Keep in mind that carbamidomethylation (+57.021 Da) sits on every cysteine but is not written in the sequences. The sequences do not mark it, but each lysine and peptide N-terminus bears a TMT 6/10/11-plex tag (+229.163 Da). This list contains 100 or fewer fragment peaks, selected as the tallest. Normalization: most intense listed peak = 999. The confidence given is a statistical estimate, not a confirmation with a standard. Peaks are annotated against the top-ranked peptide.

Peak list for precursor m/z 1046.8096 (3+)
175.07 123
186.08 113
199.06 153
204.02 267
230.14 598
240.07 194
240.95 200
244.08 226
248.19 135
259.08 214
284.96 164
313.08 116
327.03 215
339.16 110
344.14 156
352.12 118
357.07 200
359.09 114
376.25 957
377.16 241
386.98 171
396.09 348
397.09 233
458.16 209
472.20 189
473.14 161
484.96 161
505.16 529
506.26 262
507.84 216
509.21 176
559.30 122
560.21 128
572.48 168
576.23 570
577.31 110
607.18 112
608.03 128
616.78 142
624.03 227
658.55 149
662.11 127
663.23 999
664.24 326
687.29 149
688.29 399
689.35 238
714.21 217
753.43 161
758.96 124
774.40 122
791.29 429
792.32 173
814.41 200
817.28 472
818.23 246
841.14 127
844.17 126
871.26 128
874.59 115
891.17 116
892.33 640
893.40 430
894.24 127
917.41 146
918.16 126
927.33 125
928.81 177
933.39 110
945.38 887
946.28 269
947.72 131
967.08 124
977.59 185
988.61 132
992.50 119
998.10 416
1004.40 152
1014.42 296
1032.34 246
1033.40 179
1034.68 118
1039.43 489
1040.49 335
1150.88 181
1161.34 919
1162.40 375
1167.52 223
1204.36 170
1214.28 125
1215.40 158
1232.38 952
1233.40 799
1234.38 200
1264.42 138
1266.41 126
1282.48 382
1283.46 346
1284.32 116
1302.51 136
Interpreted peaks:
m/z 344.14: b1
m/z 359.09: y1-NH3
m/z 376.25: y1
m/z 377.16: y1 iso1
m/z 396.09: y5(2+)
m/z 472.20: b2
m/z 505.16: y2
m/z 576.23: y3
m/z 577.31: y3 iso1
m/z 663.23: y4
m/z 664.24: y4 iso1
m/z 688.29: b4
m/z 791.29: y5
m/z 792.32: y5 iso1
m/z 817.28: b5
m/z 818.23: b5 iso1
m/z 892.33: y6
m/z 893.40: y6 iso1
m/z 927.33: b6-H2O
m/z 928.81: b14(2+)
m/z 945.38: b6
m/z 946.28: b6 iso1
m/z 1032.34: b7
m/z 1033.40: b7 iso1
m/z 1039.43: y7
m/z 1040.49: y7 iso1
m/z 1161.34: b8 or y18(2+)
m/z 1167.52: y8
m/z 1215.40: b9-NH3
m/z 1232.38: b9
m/z 1233.40: b9 iso1
m/z 1282.48: y9
m/z 1283.46: y9 iso1
Peptide: NQSEEQSEASS(+79.97)EQLDQFTQSAEK (likely, 80%); alternatively NQSEEQSEAS(+79.97)SEQLDQFTQSAEK (long shot, 15%)
Protein's organism: Homo sapiens; Precursor neutral mass: 3137.407 Da

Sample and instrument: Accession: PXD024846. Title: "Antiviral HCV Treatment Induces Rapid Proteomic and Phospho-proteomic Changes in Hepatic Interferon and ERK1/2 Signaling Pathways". The sample was taken from Homo sapiens. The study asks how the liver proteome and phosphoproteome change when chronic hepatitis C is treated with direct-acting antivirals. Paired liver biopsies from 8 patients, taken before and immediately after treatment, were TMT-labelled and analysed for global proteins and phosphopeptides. Experimental condition: material: liver biopsy; clinical group: chronic hepatitis C virus infection; treatment: before and after direct-acting antiviral therapy mixed in TMT plex. The mass spectrometer used for acquisition was Orbitrap Fusion. Fragment tolerance: 0.5 m/z.